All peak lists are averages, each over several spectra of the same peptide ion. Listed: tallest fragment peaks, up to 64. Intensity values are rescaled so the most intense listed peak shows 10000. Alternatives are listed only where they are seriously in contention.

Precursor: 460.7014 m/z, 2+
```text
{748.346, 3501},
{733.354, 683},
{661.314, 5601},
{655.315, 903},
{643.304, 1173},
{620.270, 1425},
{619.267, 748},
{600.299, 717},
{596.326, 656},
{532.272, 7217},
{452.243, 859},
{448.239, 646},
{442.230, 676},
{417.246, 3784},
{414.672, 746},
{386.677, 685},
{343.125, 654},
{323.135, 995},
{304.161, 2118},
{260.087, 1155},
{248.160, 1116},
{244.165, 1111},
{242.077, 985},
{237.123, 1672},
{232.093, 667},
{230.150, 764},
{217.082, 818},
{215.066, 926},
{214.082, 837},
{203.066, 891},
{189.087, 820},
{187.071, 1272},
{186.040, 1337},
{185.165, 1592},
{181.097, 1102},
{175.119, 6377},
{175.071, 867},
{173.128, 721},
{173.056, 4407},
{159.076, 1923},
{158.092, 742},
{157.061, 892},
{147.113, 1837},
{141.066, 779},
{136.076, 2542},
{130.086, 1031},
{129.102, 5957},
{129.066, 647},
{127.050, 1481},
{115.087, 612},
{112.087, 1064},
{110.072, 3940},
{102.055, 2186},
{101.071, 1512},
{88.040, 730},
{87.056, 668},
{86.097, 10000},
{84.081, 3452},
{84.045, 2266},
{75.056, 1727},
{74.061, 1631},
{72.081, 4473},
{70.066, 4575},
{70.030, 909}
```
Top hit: GN[Deamidated]SEDLER (firm, 99%)
Modifications: deamidation on N2; Molecular formula: C35H57N11O18; Theoretical neutral mass: 919.3883 Da; Bond coverage: 6 of 7; Source protein: Dipeptidyl carboxypeptidase (dcp, P24171); Protein positions: 651-658; Protein's organism: Escherichia coli
Matched peaks:
```text
{748.346, 3501} y6,
{733.354, 683} ?,
{661.314, 5601} y5,
{655.315, 903} ?,
{643.304, 1173} y5-H2O,
{620.270, 1425} ?,
{619.267, 748} ?,
{600.299, 717} ?,
{596.326, 656} ?,
{532.272, 7217} y4,
{452.243, 859} ?,
{448.239, 646} ?,
{442.230, 676} ?,
{417.246, 3784} y3,
{414.672, 746} ?,
{386.677, 685} ?,
{343.125, 654} ?,
{323.135, 995} ?,
{304.161, 2118} y2,
{260.087, 1155} b3,
{248.160, 1116} ?,
{244.165, 1111} ?,
{242.077, 985} b3-H2O,
{237.123, 1672} ?,
{232.093, 667} a3,
{230.150, 764} ?,
{217.082, 818} ?,
{215.066, 926} ?,
{214.082, 837} ?,
{203.066, 891} ?,
{189.087, 820} ?,
{187.071, 1272} ?,
{186.040, 1337} ?,
{185.165, 1592} ?,
{181.097, 1102} ?,
{175.119, 6377} y1,
{175.071, 867} ?,
{173.128, 721} ?,
{173.056, 4407} b2,
{159.076, 1923} ?,
{158.092, 742} y1-NH3,
{157.061, 892} ?,
{147.113, 1837} ?,
{141.066, 779} ?,
{136.076, 2542} ?,
{130.086, 1031} ?,
{129.102, 5957} ?,
{129.066, 647} ?,
{127.050, 1481} ?,
{115.087, 612} ?,
{112.087, 1064} immonium R-NH3,
{110.072, 3940} ?,
{102.055, 2186} immonium E,
{101.071, 1512} ?,
{88.040, 730} immonium D,
{87.056, 668} ?,
{86.097, 10000} immonium L/I,
{84.081, 3452} ?,
{84.045, 2266} immonium E-H2O,
{75.056, 1727} ?,
{74.061, 1631} ?,
{72.081, 4473} ?,
{70.066, 4575} ?,
{70.030, 909} ?
```

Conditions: The analysed material came from Escherichia coli. Fragmented by HCD.